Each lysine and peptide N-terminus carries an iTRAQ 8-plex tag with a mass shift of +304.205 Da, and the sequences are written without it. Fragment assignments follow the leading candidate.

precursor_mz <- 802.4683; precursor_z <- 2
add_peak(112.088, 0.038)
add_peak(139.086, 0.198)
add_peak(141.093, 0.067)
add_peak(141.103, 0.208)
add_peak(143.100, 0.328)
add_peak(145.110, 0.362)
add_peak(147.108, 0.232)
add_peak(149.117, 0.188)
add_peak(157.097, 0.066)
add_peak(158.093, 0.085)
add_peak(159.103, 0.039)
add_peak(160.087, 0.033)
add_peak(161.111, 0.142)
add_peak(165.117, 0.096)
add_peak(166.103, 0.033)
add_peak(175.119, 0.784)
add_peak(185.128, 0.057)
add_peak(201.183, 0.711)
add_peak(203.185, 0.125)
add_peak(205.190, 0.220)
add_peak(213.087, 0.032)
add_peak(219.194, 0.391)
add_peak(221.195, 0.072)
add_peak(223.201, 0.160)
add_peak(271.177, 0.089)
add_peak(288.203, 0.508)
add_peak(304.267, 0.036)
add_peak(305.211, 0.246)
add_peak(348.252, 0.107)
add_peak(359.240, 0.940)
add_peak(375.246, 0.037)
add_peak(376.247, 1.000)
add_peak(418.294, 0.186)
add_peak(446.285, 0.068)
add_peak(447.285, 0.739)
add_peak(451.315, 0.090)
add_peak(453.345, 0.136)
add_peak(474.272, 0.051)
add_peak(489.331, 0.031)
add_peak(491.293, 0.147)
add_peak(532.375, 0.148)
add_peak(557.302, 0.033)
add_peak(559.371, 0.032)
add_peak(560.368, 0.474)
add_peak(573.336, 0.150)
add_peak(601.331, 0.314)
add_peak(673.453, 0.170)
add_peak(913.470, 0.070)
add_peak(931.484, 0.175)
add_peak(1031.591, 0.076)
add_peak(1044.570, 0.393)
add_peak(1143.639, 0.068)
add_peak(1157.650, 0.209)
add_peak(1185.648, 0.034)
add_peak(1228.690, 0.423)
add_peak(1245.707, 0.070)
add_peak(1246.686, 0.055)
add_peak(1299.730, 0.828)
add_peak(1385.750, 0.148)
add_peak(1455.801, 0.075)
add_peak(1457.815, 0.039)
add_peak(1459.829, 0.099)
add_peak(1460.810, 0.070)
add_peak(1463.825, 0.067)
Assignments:
175.119  y1
288.203  y2
359.240  y3
474.272  y4
573.336  y5
931.484  y8
1044.570  y9
1157.650  y10
1228.690  y11
376.247  b1
447.285  b2
560.368  b3
673.453  b4
1031.591  b7
1245.707  b9
158.093  y1-NH3
271.177  y2-NH3
913.470  y8-H2O
348.252  a1
532.375  a3
185.128  int. AI
112.088  Imm-R-NH3
305.211  cleaved tag
Suggested sequence: AAILQTEVDALR (confidence 99%)
PTMs: only the fixed ones
Chemical formula: C63[13C]7H122N19[15N]O22
Monoisotopic mass: 1602.9248 Da
Precursor error: -1.7 ppm
Matched intensity: 53%
Precursor neutral mass: 1602.922 Da

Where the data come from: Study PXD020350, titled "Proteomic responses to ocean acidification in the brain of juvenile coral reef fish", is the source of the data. Sample origin: Acanthochromis polyacanthus. Recorded for this sample: material: whole brain; time: juvenile, 5 weeks old; extract: protein, tryptic peptides, SCX fractionated; mixed channels: control and elevated CO2 (short-term, long-term, inter-generational) for sensitive and tolerant parental phenotypes. The proteins were cleaved with trypsin. Tandem mass spectra were obtained on Q Exactive HF.